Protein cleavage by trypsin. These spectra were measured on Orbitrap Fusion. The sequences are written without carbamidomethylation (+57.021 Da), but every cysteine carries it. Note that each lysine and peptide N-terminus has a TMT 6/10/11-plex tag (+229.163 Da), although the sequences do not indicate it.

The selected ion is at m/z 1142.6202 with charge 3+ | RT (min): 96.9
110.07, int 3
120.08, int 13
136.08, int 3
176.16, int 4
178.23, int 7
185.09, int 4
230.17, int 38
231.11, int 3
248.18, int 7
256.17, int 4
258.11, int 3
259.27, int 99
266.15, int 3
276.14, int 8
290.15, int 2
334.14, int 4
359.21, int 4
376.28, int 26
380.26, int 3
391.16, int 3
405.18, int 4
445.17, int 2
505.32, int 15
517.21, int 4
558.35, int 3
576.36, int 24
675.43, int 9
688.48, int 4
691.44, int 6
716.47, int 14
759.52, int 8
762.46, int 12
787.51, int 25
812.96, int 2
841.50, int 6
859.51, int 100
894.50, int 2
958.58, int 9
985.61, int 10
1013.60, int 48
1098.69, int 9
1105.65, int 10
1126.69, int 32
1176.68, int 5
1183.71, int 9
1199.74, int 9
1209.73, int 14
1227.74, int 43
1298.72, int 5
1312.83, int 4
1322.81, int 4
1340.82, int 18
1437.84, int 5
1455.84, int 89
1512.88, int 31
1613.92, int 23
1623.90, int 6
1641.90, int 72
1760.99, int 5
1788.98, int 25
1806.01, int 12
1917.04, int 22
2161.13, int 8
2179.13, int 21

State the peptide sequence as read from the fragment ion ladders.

The precursor ion at m/z 1142.6202 carries charge 3+, so its neutral mass is 3424.839 Da.

Here is the y series, read from the C-terminus and starting from water plus a proton (19.018):
y1 376.28: +357.26 = K(+229.16)
y2 505.32: +129.04 = E
y3 576.36: +71.04 = A
y4 675.43: +99.07 = V
y5 762.46: +87.03 = S
y6 859.51: +97.05 = P
y7 958.58: +99.07 = V
y8 1105.65: +147.07 = F
y9 1176.68: +71.03 = A
Step from the last y ion to MH+: 2249.17 = unidentified residues

Take a proton (1.007) as the start and read the b series from the N-terminus:
b1 359.21: +358.20 = E with the terminal +229.16
b2 716.47: +357.26 = K(+229.16)
b3 787.51: +71.04 = A
b5 1013.60: +226.09 = maybe E + P; order not shown
b6 1126.69: +113.09 = L/I
b7 1227.74: +101.05 = T
b8 1340.82: +113.08 = L/I
b9 1455.84: +115.02 = D
b? 1641.90: +186.06 = maybe W, or A + D, or E + G; order not shown
b? 1788.98: +147.08 = F
b? 1917.04: +128.06 = Q
b? 2179.13: +262.09 = maybe D + F, or M + M; order not shown

Between the cleavages of b 2179.13 and y 1176.68, by the precursor mass: 71.04 = A

That gives EKA(226.09 Da)LTLD(186.06 Da)FQ(262.09 Da)AAFVPSVAEK; these steps do not settle the rest. Leu and Ile weigh the same, so both are written L.

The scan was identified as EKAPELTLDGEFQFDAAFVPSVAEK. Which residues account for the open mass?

PE accounts for the 226.09 gap (calc. 226.095).
GE accounts for the 186.06 gap (calc. 186.064).
FD accounts for the 262.09 gap (calc. 262.095).
Whole peptide: calculated 3424.837 Da, measured 3424.839.

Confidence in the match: 0.99
Assigned peaks: 120.08 [imm. F] | 185.09 [PS internal] | 230.17 [cleaved tag] | 258.11 [DAA internal] | 276.14 [FQ internal] | 290.15 [AAF internal] | 334.14 [GEF internal] | 359.21 [b1] | 376.28 [y1] | 391.16 [QFD internal] | 405.18 [EFQ internal] | 505.32 [y2] | 558.35 [y3-H2O] | 576.36 [y3] | 675.43 [y4] | 688.48 [a2] | 716.47 [b2] | 759.52 [a3] | 762.46 [y5] | 787.51 [b3] | 841.50 [y6-H2O] | 859.51 [y6] | 958.58 [y7] | 985.61 [a5] | 1013.60 [b5] | 1098.69 [a6] | 1105.65 [y8] | 1126.69 [b6] | 1176.68 [y9] | 1199.74 [a7] | 1209.73 [b7-H2O] | 1227.74 [b7] | 1312.83 [a8] | 1322.81 [b8-H2O] | 1340.82 [b8] | 1437.84 [b9-H2O] | 1455.84 [b9] | 1512.88 [b10] | 1613.92 [a11] | 1623.90 [b11-H2O] | 1641.90 [b11] | 1760.99 [a12] | 1788.98 [b12] | 1917.04 [b13] | 2161.13 [b15-H2O] | 2179.13 [b15]